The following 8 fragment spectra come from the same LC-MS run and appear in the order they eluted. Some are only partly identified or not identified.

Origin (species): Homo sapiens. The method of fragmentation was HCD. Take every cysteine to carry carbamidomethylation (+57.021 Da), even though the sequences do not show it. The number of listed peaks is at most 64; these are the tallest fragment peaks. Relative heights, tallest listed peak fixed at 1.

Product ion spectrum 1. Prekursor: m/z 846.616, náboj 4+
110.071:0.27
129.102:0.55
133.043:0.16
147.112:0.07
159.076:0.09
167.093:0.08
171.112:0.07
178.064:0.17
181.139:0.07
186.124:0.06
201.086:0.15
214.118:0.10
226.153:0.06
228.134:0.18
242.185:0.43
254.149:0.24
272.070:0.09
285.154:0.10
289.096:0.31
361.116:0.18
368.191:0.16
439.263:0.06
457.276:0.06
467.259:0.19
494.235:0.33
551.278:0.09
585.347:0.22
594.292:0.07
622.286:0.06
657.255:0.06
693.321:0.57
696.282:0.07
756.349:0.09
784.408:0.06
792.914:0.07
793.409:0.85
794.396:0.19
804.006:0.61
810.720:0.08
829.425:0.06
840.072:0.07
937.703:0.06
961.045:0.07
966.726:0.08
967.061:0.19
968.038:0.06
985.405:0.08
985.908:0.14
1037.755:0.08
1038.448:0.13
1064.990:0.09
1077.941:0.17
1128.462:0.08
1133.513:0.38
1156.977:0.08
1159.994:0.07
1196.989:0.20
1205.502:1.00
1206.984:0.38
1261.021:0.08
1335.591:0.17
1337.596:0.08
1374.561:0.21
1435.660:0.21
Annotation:
147.112 y1+ +K
696.282 y6+
1374.561 y12+
985.405 y16++
1077.941 y18++ +GQ
1128.462 y19++ +T
1156.977 y20++ +G
1205.502 y21++ +P
804.006 y21+++
966.726 y25+++
1037.755 y28+++ +GGV
159.076 b2+ +GT
129.102 y1-H2O+
1196.989 y21-NH3++
1261.021 y22-NH3++
254.149 b3-H2O+
368.191 b5-H2O+
467.259 b6-H2O+
1335.591 b25-NH3++
214.118 GGV internal
228.134 LGG internal
285.154 GGVA internal
361.116 AEC internal
110.071 Imm-H
133.043 Imm-C(cam)
967.061 y25+++ 13C
985.908 y16++ 13C
Leading candidate: GTLGGVAECQPGTGQCFCKPHVCGQACASCK at M+1
ID confidence: probable, 90%
Not ruled out: none in contention
PTMs: only the fixed ones
Chemical formula: C135H216N44O46S6
Taxon: Homo sapiens

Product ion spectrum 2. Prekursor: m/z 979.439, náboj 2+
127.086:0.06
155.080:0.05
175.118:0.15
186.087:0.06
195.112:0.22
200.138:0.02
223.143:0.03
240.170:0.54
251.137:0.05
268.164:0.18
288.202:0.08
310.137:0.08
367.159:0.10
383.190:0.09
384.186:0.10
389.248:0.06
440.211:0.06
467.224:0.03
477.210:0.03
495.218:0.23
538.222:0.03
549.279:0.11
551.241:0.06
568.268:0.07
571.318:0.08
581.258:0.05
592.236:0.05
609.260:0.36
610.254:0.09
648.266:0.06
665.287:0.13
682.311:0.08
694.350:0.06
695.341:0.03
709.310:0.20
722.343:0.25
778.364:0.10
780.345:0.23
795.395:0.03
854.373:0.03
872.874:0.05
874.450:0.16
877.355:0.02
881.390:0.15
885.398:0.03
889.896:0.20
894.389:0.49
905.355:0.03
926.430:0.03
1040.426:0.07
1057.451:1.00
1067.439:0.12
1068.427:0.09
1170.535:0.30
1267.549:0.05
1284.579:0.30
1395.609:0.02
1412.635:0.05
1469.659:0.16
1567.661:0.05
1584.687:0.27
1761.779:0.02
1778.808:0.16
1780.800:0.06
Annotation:
175.118 y1+ +R
288.202 y2+ +L
389.248 y3+ +T
549.279 y4+ +C
709.310 y5+ +C
780.345 y6+ +A
894.389 y7+ +N
1057.451 y8+ +Y
1170.535 y9+ +I
1284.579 y10+ +N
1412.635 y11+ +Q
1469.659 y12+ +G
1584.687 y13+ +D
877.355 y7-NH3+
1040.426 y8-NH3+
1267.549 y10-NH3+
1395.609 y11-NH3+
1567.661 y13-NH3+
186.087 GQ internal
Leading candidate: [Acetyl]-M[Oxidation]ALDGQNIYNACCTLR
ID confidence: probable, 90%
Not ruled out: none in contention
PTMs: acetylation on the N-terminus and oxidation on M1
Chemical formula: C79H128N24O28S3
Taxon: Homo sapiens

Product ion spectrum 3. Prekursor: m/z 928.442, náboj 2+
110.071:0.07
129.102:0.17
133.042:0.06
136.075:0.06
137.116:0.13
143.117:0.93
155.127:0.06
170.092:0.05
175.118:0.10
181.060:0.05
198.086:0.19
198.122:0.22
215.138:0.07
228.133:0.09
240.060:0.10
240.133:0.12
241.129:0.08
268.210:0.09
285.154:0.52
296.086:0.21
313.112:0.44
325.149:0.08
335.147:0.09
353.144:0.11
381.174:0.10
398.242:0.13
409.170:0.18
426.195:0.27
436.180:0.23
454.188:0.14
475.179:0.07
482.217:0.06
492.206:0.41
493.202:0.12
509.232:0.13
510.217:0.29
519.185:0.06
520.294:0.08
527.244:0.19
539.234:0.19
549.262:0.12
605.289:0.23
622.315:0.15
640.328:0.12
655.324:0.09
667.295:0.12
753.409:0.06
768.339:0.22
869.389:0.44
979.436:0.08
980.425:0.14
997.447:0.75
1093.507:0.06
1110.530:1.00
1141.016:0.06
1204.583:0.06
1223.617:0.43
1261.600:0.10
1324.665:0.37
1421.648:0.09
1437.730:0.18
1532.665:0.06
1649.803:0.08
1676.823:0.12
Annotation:
175.118 y1+ +R
335.147 y2+ +C
482.217 y3+ +F
539.234 y4+ +G
667.295 y5+ +Q
768.339 y6+ +T
869.389 y7+ +T
997.447 y8+ +Q
1110.530 y9+ +I
1223.617 y10+ +I
1324.665 y11+ +T
1437.730 y12+ +L
426.195 y7-H2O++
979.436 y8-H2O+
980.425 y8-NH3+
1093.507 y9-NH3+
1649.803 y14-NH3+
133.042 Imm-C(cam)
Leading candidate: [Acetyl]-M[Oxidation]NDLTIIQTTQGFCR
ID confidence: confident, 99%
Not ruled out: none in contention
PTMs: acetylation on the N-terminus and oxidation on M1
Chemical formula: C77H126N22O27S2
Taxon: Homo sapiens

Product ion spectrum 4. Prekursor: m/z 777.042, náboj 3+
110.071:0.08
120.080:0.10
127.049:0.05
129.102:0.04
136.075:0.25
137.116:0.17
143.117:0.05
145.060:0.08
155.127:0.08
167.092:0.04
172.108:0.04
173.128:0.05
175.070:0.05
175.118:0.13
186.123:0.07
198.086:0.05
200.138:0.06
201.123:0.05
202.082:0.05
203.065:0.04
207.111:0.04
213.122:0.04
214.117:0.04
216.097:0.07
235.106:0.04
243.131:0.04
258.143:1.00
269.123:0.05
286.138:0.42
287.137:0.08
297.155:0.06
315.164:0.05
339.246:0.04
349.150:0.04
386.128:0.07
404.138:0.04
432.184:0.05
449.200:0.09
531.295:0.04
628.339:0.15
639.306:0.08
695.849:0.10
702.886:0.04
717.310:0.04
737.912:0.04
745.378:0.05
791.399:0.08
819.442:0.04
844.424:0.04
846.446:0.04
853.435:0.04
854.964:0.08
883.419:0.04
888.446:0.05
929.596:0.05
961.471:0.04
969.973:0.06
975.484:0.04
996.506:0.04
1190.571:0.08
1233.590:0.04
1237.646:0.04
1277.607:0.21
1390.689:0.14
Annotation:
129.102 y1-H2O+
120.080 Imm-F
Leading candidate: [Carbamyl]-SFMESGGTVLSTNWSDVGKRK
ID confidence: possible, 60%
Not ruled out: none in contention

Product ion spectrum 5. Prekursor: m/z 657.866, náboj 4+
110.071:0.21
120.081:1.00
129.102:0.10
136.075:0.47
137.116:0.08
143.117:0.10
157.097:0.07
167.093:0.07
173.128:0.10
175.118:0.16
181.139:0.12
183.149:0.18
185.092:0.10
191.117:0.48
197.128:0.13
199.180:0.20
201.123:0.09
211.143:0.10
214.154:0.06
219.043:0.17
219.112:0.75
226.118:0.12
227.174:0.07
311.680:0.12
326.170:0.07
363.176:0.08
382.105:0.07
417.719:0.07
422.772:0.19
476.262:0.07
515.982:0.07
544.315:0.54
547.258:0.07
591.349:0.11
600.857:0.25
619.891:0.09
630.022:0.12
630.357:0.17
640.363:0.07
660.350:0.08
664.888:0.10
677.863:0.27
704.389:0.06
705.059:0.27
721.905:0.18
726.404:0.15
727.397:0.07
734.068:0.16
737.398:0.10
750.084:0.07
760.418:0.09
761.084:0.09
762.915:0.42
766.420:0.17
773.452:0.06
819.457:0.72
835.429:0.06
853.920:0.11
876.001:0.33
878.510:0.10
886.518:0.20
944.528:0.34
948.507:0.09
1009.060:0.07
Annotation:
677.863 y12++
762.915 y14++ +GL
819.457 y15++ +L
876.001 y16++ +I
944.528 y17++ +H
630.022 y17+++
705.059 y19+++ +PQ
734.068 y20+++ +S
766.420 y21+++ +P
219.112 b2+ +FA
727.397 b14-NH3++
191.117 a2+
211.143 LP internal
227.174 IL internal
547.258 PSPQH internal
110.071 Imm-H
120.081 Imm-F
136.075 Imm-Y
630.357 y17+++ 13C
Leading candidate: FALPSPQHILGLPVGQ[Deamidated]HIYLSARI
ID confidence: probable, 90%
Not ruled out: none in contention
PTMs: deamidation on Q16
Chemical formula: C124H194N32O31
Taxon: Homo sapiens

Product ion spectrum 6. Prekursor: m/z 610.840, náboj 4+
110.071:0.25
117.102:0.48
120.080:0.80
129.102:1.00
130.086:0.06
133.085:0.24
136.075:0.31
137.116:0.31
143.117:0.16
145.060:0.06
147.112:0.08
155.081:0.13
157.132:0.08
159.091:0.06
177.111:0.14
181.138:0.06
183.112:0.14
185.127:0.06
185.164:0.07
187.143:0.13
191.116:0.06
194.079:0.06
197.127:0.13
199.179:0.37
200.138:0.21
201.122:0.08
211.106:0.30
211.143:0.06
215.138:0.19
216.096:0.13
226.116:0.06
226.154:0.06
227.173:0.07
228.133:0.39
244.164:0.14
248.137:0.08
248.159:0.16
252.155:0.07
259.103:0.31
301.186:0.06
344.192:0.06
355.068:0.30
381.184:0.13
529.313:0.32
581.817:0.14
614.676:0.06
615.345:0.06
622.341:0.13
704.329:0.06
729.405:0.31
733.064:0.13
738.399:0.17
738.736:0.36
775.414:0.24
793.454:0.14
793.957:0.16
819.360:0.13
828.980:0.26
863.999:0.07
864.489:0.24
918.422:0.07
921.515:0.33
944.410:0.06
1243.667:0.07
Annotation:
147.112 y1+ +K
244.164 y2+ +P
301.186 y3+ +G
529.313 y9++
1243.667 y11+ +AD
622.341 y11++
729.405 y13++ +TI
793.454 y14++ +K
828.980 y15++ +A
864.489 y16++ +A
921.515 y17++ +N
614.676 y17+++
738.399 y21+++
228.133 b2+ +VQ
733.064 b21+++
129.102 y1-H2O+
130.086 y1-NH3+
226.154 y2-H2O+
211.106 b2-NH3+
200.138 a2+
259.103 SGN internal
738.736 y21+++ 13C
793.957 y14++ 13C
Leading candidate: VQSGNINAAKTIADIIRTCLGPK
ID confidence: confident, 99%
Not ruled out: none in contention
PTMs: only the fixed ones
Chemical formula: C104H182N32O33S
Taxon: Homo sapiens

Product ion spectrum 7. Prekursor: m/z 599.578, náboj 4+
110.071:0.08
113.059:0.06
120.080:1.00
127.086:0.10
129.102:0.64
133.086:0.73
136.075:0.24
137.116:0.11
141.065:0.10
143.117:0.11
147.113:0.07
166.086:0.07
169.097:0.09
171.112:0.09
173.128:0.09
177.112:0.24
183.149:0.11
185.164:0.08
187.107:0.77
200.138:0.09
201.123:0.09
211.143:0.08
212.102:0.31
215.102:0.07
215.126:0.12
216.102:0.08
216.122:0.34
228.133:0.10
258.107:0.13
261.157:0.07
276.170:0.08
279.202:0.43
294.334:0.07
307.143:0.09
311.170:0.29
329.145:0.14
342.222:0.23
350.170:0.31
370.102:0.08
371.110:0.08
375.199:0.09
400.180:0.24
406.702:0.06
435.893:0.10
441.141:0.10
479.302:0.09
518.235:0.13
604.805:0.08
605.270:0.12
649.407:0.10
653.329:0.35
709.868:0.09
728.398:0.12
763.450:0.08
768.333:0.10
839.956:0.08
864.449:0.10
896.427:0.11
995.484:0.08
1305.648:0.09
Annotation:
147.113 y1+ +K
307.143 y2+ +C
518.235 y4+ +PN
605.270 y5+ +S
768.333 y6+ +Y
896.427 y7+ +K
995.484 y8+ +V
604.805 y10++ +NV
1305.648 y11+ +P
653.329 y11++
435.893 y11+++
709.868 y12++ +I
839.956 y14++ +FI
215.102 b2+ +N[Deamidated]V
329.145 b3+ +N
864.449 b7+
129.102 y1-H2O+
187.107 a2+
311.170 PNV internal
375.199 NIF internal
120.080 Imm-F
136.075 Imm-Y
Leading candidate: N[Deamidated]VNIFKFIIPNVVKYSPNCK
ID confidence: probable, 95%
Not ruled out: none in contention
PTMs: deamidation on N1
Chemical formula: C112H175N27O29S
Taxon: Homo sapiens

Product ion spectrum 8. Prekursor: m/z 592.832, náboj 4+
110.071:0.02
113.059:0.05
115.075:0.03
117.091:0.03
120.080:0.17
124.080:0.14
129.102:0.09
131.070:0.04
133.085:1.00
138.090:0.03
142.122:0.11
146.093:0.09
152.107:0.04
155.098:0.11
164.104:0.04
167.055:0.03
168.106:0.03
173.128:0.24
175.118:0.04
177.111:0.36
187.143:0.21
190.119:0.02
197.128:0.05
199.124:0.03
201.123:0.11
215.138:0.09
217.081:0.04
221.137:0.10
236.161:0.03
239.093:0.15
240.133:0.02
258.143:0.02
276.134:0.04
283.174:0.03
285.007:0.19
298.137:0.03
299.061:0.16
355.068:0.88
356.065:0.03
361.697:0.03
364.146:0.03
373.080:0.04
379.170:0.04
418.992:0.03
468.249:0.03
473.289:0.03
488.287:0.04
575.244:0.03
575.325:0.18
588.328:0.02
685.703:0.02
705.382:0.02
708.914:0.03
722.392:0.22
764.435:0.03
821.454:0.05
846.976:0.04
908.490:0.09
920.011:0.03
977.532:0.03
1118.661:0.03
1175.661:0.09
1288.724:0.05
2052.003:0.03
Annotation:
175.118 y1+ +R
488.287 y4+ +ANK
575.325 y5+ +S
722.392 y6+ +F
361.697 y6++
821.454 y7+ +V
908.490 y8+ +S
1175.661 y11+ +GPL
588.328 y11++
1288.724 y12+ +L
708.914 y13++ +K
920.011 y16++ +FFQ
977.532 y17++ +D
685.703 y18+++ +T
215.138 b2+ +LT
764.435 y14-NH3++
197.128 b2-H2O+
187.143 a2+
364.146 TDF internal
120.080 Imm-F
Leading candidate: LTVTDFFQKLGPLSVFSANKR
ID confidence: confident, 99%
Not ruled out: none in contention
PTMs: none
Chemical formula: C110H174N28O30
Taxon: Homo sapiens